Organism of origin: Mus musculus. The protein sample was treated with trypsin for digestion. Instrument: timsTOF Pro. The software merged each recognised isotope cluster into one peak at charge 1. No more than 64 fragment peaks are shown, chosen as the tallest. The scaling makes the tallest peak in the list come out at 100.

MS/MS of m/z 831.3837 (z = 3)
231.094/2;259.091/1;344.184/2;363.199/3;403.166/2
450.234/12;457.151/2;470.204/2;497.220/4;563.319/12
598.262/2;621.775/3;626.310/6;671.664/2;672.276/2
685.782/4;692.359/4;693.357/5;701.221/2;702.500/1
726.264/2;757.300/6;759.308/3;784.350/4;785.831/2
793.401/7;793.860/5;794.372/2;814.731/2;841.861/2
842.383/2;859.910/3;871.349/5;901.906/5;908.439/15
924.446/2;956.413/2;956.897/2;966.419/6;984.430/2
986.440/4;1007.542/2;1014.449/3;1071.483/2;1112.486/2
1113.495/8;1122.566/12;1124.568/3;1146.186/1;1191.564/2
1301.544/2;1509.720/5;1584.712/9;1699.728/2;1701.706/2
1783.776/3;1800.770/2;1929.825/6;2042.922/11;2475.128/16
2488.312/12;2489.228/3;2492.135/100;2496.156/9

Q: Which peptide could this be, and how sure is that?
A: LHMDMENLQEEK[hydroxyisobutyryl]DTEISSTR
Confidence: good
Also possible: none in contention

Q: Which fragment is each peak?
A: 363.20 y3, 450.23 y4, 563.32 y5, 692.36 y6, 793.40 y7, 908.44 y8, 1122.57 y9, 626.31 y10++, 497.22 b4, 757.30 b6, 871.35 b7, 984.43 b8, 1112.49 b9, 685.78 b11++, 1584.71 b12, 1699.73 b13, 1800.77 b14, 1929.83 b15, 2042.92 b16, 859.91 y14-NH3++, 924.45 y15-NH3++, 966.42 b8-H2O, 784.35 b12-NH3++, 841.86 b13-NH3++, 1783.78 b14-NH3, 956.41 b15-H2O++, 956.90 b15-NH3++, 2492.14 parent, 344.18 EK[hydroxyisobutyryl] internal

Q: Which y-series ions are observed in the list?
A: y3, y4, y5, y6, y7, y8, y9 and y10.

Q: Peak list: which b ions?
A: b4, b6, b7, b8, b9, b11, b12, b13, b14, b15 and b16.

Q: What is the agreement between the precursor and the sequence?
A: The m/z calculates to 831.3808, so the error is +3.4 ppm.